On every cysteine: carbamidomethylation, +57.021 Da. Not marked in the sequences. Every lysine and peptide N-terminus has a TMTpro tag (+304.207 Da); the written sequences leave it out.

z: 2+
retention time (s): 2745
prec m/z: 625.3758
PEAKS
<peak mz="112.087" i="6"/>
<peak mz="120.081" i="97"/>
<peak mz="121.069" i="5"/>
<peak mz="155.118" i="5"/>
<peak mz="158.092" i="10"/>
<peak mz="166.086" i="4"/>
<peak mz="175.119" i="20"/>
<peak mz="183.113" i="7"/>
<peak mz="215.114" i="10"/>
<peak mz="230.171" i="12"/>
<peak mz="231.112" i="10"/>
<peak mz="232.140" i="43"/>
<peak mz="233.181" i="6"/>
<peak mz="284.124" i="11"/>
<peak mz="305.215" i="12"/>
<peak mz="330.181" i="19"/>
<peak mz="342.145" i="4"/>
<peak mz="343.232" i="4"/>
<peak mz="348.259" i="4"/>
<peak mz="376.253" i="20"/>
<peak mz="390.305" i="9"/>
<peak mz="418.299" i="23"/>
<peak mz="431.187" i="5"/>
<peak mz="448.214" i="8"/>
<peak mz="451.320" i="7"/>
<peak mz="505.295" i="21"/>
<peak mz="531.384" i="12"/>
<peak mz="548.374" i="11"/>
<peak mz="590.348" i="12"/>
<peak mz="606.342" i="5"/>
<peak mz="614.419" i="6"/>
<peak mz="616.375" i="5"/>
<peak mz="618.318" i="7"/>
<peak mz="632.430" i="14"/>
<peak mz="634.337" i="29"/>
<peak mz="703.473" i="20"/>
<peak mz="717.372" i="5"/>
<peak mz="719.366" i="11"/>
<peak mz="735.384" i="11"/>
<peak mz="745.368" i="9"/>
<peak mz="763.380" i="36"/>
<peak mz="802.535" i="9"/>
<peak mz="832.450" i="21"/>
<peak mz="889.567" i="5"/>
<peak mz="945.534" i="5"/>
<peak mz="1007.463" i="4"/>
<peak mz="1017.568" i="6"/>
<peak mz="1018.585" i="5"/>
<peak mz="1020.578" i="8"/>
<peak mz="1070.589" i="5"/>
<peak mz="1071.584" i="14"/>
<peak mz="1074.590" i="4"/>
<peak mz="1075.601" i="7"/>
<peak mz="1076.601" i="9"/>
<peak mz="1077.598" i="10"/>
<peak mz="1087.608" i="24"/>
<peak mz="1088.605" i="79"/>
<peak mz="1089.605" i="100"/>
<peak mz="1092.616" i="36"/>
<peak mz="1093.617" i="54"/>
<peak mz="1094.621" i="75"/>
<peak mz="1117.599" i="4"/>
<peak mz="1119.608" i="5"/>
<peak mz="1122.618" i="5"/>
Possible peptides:
- LLTAVSEGR (high)
Theoretical neutral mass: 1248.7362 Da; Explained intensity: 24%; Protein's organism: Homo sapiens
Assignments: 112.09: Imm-R-NH3, 158.09: y1-NH3, 175.12: y1, 215.11: y2-NH3, 232.14: y2, 305.22: tag ion, 390.31: a1, 418.30: b1, 431.19: y4-NH3, 448.21: y4, 531.38: b2, 614.42: b3-H2O, 616.38: precursor-H2O(2+), 618.32: y6, 632.43: b3, 703.47: b4, 719.37: y7, 802.54: b5, 832.45: y8, 889.57: b6

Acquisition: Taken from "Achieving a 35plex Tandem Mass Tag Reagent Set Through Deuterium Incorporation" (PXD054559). Sample: Homo sapiens. Sample conditions: material: cells. The proteins were cleaved with trypsin. These are HCD spectra.